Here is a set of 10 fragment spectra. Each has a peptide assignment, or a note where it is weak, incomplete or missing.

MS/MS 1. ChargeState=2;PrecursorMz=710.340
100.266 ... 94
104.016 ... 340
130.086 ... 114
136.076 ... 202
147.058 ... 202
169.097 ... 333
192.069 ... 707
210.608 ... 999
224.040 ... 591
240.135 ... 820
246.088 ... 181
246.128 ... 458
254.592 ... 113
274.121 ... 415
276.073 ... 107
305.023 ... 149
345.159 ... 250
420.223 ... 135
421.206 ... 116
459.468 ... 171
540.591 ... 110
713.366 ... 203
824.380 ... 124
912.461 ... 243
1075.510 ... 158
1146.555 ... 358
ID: VC[+71.0371]AYAQGFAQYK (0.90)
Peak assignments:
- 713.366: y6
- 421.206: y7²⁺
- 912.461: y8
- 1075.510: y9
- 1146.555: y10
- 274.121: b2
- 345.159: b3
- 130.086: y1-NH3
- 420.223: y3-H2O
- 824.380: y7-NH3
- 246.128: a2
- 136.076: imm(Y)

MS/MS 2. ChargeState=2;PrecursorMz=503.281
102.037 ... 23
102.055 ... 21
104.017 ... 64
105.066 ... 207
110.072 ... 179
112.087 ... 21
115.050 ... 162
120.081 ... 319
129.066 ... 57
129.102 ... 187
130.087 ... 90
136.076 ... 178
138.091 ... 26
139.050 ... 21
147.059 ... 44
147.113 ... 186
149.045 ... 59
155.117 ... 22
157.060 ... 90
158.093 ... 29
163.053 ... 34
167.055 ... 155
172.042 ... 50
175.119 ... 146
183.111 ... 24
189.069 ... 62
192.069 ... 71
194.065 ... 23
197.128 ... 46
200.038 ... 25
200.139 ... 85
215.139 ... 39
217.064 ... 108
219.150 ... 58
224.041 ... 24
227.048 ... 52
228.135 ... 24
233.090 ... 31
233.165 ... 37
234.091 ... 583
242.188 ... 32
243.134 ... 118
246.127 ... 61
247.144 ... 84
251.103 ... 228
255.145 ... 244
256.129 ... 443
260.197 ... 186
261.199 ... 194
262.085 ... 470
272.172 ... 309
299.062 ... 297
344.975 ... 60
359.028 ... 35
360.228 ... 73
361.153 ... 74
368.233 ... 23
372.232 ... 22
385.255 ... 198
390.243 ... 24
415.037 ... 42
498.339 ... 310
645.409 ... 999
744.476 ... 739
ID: SC[+71.0371]VFIIPR (0.90)
Peak assignments:
- 175.119: y1
- 272.172: y2
- 385.255: y3
- 498.339: y4
- 645.409: y5
- 744.476: y6
- 262.085: b2
- 361.153: b3
- 158.093: y1-NH3
- 255.145: y2-NH3
- 368.233: y3-NH3
- 234.091: a2
- 219.150: int(VF-CO)
- 247.144: int(VF)
- 360.228: int(VFI)
- 112.087: imm(R-NH3)
- 120.081: imm(F)

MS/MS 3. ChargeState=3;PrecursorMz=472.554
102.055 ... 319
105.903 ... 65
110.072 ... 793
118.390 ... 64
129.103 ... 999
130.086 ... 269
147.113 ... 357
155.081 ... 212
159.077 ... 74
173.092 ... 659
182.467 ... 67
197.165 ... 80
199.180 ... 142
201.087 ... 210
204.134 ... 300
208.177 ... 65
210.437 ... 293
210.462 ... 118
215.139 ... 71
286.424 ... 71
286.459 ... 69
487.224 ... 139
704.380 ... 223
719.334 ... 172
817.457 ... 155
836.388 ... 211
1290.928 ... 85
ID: AEEIHTIDC[+71.0371]EGK (0.90)
Peak assignments:
- 147.113: y1
- 204.134: y2
- 836.388: y7
- 487.224: y8²⁺
- 201.087: b2
- 129.103: y1-H2O
- 130.086: y1-NH3
- 173.092: a2
- 215.139: int(TI)
- 102.055: imm(E)
- 110.072: imm(H)

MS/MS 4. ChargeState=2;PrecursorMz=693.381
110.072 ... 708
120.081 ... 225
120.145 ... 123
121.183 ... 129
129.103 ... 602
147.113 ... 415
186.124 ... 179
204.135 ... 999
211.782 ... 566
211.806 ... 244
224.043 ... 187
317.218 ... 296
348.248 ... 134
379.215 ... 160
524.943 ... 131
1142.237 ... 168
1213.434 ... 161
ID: QLHSQFQTVLGK (0.90)
Molecular formula: C62H100N18O18
Peak assignments:
- 147.113: y1
- 204.135: y2
- 317.218: y3
- 379.215: b3
- 129.103: y1-H2O
- 186.124: y2-H2O
- 110.072: imm(H)
- 120.081: imm(F)

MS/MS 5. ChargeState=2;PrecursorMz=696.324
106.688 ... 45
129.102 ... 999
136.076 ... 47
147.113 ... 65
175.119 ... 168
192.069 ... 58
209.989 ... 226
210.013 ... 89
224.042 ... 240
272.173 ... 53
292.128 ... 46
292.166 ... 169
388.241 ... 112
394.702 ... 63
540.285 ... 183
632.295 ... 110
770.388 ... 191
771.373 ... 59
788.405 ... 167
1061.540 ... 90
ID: KAPYFYDNAM(ox)R (0.60)
Peak assignments:
- 175.119: y1
- 770.388: b6
- 136.076: imm(Y)

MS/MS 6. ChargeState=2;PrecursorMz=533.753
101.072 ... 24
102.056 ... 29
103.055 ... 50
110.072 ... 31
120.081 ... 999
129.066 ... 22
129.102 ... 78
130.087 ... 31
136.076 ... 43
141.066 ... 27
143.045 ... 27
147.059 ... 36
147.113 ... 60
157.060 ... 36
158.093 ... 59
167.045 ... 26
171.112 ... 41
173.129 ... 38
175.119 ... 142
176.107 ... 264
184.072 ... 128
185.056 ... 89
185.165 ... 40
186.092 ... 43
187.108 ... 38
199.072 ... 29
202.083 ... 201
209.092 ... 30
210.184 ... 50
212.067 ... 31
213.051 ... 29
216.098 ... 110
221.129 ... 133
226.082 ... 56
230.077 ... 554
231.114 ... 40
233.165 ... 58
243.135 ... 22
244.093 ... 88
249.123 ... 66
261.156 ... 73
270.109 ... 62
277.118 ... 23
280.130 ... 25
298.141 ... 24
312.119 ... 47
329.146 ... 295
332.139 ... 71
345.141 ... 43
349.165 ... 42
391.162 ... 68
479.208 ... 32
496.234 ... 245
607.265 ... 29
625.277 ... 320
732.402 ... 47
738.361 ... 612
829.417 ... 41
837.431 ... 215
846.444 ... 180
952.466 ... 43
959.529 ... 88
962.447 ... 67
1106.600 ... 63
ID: NDVLEFC[+71.0371]R (0.90)
Peak assignments:
- 175.119: y1
- 349.165: y2
- 496.234: y3
- 625.277: y4
- 738.361: y5
- 837.431: y6
- 230.077: b2
- 329.146: b3
- 158.093: y1-NH3
- 332.139: y2-NH3
- 479.208: y3-NH3
- 607.265: y4-H2O
- 212.067: b2-H2O
- 213.051: b2-NH3
- 312.119: b3-NH3
- 202.083: a2
- 243.135: int(LE)
- 249.123: int(EF-CO)
- 277.118: int(EF)
- 102.056: imm(E)
- 120.081: imm(F)

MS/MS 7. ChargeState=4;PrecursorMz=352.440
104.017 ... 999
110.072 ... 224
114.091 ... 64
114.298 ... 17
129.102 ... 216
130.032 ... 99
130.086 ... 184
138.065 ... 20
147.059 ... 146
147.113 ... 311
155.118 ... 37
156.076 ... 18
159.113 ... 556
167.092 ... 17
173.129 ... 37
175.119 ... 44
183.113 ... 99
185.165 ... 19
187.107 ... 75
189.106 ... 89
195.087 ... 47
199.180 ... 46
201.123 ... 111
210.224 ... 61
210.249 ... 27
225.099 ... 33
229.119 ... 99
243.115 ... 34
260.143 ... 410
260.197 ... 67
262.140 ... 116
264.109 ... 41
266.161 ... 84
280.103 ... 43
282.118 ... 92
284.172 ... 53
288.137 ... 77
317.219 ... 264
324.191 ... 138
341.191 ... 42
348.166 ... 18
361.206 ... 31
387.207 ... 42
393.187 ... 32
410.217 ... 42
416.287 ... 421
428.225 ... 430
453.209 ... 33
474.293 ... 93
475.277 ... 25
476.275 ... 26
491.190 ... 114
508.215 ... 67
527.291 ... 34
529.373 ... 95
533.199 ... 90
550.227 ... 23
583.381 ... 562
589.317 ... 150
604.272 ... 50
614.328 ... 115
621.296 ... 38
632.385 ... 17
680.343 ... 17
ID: NSHIDLLSVSGHK (0.99)
Molecular formula: C60H99N19O20
Peak assignments:
- 147.113: y1
- 284.172: y2
- 341.191: y3
- 428.225: y4
- 527.291: y5
- 614.328: y6
- 680.343: b6
- 129.102: y1-H2O
- 130.086: y1-NH3
- 266.161: y2-H2O
- 410.217: y4-H2O
- 550.227: b5-NH3
- 110.072: imm(H)

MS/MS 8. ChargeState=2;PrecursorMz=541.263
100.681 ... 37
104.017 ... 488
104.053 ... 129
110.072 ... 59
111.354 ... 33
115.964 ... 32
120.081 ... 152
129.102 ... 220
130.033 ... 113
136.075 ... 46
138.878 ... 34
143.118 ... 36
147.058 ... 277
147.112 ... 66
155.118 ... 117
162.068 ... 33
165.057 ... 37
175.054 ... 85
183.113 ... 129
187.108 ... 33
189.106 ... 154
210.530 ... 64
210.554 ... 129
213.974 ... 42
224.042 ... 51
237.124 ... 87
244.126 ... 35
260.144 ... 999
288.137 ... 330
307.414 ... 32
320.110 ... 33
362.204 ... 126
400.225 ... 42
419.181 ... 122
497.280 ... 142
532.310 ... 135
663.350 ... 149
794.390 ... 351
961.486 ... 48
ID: C[+71.0371]LMMGLTNK (0.90)
Peak assignments:
- 147.112: y1
- 362.204: y3
- 532.310: y5
- 663.350: y6
- 794.390: y7
- 288.137: b2
- 419.181: b3
- 129.102: y1-H2O
- 244.126: y2-NH3
- 147.058: a1
- 260.144: a2
- 320.110: int(MMG)
- 104.053: imm(M)

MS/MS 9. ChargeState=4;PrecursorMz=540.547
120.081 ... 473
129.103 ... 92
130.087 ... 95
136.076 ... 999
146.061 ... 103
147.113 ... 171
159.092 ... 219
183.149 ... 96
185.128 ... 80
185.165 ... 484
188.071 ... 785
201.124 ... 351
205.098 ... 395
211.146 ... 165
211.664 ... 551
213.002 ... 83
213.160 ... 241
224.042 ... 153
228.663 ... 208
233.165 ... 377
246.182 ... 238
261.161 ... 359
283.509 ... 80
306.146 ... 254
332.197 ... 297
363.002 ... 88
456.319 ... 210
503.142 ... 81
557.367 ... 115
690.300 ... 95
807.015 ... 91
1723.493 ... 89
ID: VLELDEVHIYDLYTPLVK (0.90)
Molecular formula: C102H159N21O30
Peak assignments:
- 147.113: y1
- 246.182: y2
- 456.319: y4
- 228.663: y4²⁺
- 557.367: y5
- 213.160: b2
- 129.103: y1-H2O
- 130.087: y1-NH3
- 185.165: a2
- 136.076: imm(Y)

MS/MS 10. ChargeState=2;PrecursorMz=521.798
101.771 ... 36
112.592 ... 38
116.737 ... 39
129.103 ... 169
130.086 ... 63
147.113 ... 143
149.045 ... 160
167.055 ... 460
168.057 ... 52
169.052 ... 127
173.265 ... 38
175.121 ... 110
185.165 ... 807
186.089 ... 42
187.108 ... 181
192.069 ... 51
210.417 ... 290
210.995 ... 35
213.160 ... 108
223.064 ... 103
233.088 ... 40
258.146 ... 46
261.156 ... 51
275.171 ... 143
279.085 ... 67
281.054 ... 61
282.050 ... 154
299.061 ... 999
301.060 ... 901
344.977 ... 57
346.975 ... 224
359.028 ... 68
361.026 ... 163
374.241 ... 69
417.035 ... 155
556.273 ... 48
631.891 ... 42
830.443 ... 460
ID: VIGQEAAVQK (0.90)
Molecular formula: C45H79N13O15
Peak assignments:
- 147.113: y1
- 275.171: y2
- 374.241: y3
- 830.443: y8
- 213.160: b2
- 129.103: y1-H2O
- 130.086: y1-NH3
- 258.146: y2-NH3
- 185.165: a2

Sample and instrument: Organism(s): Bacillus subtilis subsp. subtilis str. 168. The protease used was trypsin. Analysis was carried out on Q Exactive.